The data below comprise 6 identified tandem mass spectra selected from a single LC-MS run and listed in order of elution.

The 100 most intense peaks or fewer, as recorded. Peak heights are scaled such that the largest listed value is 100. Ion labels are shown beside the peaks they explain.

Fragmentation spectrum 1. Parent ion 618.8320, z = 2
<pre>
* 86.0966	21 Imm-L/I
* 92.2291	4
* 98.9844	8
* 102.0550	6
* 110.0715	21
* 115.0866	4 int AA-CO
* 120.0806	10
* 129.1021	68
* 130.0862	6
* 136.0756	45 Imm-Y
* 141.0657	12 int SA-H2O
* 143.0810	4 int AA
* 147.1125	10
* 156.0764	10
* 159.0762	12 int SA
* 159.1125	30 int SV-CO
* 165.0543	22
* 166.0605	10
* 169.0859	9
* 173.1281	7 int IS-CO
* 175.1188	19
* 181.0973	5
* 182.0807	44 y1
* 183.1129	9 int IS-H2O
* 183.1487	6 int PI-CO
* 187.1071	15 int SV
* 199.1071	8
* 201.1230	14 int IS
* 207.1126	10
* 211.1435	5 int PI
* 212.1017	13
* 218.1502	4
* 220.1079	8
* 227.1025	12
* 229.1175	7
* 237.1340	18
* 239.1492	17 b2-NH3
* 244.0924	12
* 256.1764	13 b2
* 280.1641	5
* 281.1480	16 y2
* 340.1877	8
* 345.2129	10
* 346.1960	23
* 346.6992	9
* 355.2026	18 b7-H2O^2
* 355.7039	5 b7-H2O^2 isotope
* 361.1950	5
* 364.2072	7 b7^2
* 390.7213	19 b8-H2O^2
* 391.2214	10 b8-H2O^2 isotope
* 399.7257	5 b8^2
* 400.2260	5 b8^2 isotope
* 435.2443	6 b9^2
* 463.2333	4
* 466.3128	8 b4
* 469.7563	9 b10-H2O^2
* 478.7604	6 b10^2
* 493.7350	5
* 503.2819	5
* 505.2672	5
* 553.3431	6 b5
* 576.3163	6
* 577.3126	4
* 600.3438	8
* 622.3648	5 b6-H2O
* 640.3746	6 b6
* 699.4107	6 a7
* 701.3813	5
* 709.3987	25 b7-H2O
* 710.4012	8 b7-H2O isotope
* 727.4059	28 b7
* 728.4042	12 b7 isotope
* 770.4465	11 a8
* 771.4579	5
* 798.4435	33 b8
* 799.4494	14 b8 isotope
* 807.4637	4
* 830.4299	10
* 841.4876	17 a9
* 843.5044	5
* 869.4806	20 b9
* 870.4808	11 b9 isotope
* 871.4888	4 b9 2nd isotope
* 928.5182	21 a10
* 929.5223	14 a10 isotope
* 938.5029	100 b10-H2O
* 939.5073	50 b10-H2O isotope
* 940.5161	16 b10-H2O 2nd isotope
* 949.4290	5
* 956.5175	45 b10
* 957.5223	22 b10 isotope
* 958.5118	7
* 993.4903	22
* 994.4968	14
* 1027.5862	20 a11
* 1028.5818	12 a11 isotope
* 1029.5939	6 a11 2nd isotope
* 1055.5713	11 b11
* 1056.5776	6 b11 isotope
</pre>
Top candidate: VRPISSSAASVY
Chance of being right: 0.99
Formula: C54H89N15O18
Measured neutral mass: 1235.649 Da
Stretches of unproven order: V1-R2, P3-I4

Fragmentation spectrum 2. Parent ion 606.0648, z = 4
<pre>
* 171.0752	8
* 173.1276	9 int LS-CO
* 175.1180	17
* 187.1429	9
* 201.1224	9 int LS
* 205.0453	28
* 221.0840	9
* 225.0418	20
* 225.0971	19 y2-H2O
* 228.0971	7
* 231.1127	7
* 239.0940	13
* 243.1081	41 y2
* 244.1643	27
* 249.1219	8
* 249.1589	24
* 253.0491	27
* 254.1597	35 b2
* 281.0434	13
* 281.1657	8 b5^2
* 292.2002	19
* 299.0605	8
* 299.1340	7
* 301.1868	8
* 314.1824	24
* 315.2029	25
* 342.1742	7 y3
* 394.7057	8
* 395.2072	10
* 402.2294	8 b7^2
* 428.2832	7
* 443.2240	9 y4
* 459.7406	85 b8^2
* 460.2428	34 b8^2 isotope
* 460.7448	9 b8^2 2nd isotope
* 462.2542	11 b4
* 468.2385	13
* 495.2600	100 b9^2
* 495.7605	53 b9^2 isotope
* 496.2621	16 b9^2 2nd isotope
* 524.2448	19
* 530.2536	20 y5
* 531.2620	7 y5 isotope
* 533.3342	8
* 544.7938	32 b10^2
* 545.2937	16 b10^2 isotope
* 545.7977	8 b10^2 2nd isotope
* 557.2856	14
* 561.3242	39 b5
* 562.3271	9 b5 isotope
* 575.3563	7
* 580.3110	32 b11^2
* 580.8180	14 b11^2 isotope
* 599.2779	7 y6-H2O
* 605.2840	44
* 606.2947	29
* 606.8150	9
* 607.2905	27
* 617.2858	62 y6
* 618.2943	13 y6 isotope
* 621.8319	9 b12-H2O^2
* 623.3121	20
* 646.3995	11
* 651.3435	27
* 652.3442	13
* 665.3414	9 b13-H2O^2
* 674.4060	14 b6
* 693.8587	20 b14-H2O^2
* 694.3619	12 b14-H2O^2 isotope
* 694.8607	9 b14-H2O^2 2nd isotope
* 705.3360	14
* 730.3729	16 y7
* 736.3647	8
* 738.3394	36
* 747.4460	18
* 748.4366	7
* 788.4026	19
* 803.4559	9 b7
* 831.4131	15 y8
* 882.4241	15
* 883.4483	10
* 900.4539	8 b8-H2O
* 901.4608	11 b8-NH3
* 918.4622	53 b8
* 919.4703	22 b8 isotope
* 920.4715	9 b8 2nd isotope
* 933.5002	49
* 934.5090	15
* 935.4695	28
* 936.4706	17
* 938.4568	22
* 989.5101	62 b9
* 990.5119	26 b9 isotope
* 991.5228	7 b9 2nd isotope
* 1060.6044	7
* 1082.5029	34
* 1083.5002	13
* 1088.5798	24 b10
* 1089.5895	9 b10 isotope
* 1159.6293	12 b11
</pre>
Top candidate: RPHAVIEDAVATSGVSTLSSTVSH
Chance of being right: 0.99
Formula: C102H169N31O37
Measured neutral mass: 2420.230 Da
Stretches of unproven order: R1-P2, H3-A4, T12-S16, S23-H24

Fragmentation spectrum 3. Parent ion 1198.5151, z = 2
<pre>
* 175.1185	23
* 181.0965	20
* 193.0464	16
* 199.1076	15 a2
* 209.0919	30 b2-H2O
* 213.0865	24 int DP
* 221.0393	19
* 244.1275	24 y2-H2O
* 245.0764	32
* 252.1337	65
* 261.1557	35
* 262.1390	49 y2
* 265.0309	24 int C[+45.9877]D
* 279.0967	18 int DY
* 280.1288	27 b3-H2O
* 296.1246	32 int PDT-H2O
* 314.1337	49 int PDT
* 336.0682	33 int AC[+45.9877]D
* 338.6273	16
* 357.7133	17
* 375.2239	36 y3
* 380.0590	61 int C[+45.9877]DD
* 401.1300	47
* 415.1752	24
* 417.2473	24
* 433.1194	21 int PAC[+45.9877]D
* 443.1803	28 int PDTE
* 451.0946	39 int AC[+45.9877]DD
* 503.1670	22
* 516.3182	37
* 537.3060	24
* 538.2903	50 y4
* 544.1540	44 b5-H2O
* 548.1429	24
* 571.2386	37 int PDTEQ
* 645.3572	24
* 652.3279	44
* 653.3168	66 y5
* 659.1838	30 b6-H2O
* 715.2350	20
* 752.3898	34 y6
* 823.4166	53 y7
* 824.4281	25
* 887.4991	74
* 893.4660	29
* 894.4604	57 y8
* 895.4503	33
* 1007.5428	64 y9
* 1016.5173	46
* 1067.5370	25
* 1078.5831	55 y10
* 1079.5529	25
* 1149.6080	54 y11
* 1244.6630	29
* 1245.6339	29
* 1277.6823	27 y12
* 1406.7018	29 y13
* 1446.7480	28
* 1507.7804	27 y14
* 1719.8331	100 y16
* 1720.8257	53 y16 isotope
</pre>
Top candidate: EPAC[+45.9877]DDPDTEQAALAAVDYIN[+0.9840]K
Chance of being right: 0.85
Alternative assignments: none of these (0.15)
Measured neutral mass: 2395.016 Da

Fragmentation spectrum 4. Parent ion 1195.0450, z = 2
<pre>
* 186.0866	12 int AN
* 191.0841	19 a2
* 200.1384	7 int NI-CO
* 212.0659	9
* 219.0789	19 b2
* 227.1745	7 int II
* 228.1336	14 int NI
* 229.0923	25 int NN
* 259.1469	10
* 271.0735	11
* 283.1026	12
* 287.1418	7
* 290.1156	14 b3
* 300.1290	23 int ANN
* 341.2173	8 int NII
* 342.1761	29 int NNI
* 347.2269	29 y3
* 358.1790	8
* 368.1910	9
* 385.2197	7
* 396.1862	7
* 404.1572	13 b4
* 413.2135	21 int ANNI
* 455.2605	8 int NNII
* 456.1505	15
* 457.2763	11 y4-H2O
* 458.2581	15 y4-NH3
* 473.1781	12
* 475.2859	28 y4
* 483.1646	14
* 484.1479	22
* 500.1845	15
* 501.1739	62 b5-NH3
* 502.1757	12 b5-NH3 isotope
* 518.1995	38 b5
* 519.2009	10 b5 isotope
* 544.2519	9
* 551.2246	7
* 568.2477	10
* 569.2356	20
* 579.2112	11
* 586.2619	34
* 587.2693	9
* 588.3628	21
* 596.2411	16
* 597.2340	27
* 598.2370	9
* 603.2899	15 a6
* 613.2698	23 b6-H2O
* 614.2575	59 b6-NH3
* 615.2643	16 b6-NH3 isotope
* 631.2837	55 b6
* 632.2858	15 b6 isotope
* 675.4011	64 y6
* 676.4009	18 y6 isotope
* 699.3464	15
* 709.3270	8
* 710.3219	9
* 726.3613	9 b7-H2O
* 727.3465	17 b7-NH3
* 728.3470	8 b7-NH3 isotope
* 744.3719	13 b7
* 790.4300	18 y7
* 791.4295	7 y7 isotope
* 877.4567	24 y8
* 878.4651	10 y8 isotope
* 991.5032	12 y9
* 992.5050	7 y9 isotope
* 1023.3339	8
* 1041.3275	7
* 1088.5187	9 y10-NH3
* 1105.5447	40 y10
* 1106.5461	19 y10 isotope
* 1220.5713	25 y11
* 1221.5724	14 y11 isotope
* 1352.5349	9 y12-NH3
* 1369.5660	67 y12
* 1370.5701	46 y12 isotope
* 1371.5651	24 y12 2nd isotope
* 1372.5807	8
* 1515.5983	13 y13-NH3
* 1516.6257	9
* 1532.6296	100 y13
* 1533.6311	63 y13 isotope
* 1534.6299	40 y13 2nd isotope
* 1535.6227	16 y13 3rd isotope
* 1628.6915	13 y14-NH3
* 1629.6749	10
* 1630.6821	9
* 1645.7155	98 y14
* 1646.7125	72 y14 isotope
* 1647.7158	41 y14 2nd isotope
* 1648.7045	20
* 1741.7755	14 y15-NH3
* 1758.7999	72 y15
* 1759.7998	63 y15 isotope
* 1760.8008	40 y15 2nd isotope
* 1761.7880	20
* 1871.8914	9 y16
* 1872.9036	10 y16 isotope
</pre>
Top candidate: SMANNIILYC[+45.9877]DNNSDSLQSLK
Chance of being right: 0.90
Measured neutral mass: 2388.075 Da

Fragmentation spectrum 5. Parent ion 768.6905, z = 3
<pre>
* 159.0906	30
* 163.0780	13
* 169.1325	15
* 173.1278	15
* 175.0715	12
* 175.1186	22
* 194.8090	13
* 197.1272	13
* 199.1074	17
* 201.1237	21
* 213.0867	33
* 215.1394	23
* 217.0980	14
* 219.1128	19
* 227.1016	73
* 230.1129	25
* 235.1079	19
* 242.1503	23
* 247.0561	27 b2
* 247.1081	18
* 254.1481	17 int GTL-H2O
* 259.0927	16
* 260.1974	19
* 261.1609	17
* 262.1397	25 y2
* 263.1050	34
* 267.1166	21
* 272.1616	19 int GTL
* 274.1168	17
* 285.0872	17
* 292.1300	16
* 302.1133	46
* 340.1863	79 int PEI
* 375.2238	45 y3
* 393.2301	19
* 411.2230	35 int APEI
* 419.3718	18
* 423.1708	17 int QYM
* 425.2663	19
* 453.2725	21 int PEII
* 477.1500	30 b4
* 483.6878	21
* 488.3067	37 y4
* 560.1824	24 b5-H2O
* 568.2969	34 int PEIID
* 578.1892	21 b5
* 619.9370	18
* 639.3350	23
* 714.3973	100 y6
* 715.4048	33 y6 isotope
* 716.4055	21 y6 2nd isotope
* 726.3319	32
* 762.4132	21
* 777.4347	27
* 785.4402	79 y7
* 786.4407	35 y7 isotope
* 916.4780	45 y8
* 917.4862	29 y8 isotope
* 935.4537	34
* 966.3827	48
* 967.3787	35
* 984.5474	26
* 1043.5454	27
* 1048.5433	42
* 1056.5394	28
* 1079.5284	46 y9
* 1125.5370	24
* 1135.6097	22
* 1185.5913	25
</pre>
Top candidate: PC[+45.9877]TETFTGTLQYMAPEIIDK
Chance of being right: 0.90
Measured neutral mass: 2303.050 Da

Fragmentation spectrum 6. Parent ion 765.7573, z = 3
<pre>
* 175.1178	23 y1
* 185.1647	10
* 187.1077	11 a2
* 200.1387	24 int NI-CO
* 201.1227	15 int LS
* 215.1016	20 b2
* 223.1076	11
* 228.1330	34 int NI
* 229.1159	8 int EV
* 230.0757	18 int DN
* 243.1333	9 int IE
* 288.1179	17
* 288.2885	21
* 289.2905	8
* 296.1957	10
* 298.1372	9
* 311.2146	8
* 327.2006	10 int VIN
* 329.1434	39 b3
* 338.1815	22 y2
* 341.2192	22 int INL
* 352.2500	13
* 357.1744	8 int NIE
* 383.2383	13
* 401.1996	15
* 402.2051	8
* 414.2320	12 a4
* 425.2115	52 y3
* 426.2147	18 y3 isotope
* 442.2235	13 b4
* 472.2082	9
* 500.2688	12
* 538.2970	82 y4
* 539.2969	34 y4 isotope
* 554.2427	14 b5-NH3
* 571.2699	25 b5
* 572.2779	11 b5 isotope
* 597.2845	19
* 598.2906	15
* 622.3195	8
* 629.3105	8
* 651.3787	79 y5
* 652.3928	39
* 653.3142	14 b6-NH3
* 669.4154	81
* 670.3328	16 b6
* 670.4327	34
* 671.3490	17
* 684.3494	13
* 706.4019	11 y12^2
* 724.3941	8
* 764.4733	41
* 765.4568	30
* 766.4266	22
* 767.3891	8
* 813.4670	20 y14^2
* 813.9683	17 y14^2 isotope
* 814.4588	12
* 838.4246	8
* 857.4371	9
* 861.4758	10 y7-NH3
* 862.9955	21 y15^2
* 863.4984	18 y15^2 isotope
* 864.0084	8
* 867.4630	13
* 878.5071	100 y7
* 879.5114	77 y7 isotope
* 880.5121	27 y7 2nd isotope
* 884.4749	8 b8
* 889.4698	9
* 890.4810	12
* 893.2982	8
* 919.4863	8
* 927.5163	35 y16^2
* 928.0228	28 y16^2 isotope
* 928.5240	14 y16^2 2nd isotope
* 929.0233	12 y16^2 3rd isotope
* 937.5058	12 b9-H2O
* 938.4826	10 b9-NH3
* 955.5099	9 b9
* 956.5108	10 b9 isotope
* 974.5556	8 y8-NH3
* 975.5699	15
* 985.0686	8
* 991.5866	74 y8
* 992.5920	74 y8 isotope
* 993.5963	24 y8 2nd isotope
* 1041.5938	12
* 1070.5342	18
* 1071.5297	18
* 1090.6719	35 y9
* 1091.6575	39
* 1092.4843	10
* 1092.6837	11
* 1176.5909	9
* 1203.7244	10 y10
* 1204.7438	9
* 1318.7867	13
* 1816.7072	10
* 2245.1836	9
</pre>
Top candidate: VDNIEVLTADIVINLLLSYR and a sodium ion in place of a proton (+21.982 Da), position not fixed by the fragments
Chance of being right: 0.90
Measured neutral mass: 2294.250 Da

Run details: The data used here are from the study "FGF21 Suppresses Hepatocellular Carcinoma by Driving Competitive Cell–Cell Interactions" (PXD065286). Taxonomy: Canis lupus familiaris. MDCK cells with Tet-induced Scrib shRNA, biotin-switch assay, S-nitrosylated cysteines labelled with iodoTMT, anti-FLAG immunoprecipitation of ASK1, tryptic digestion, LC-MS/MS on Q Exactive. Proteins were proteolysed with trypsin. The instrument was Q Exactive.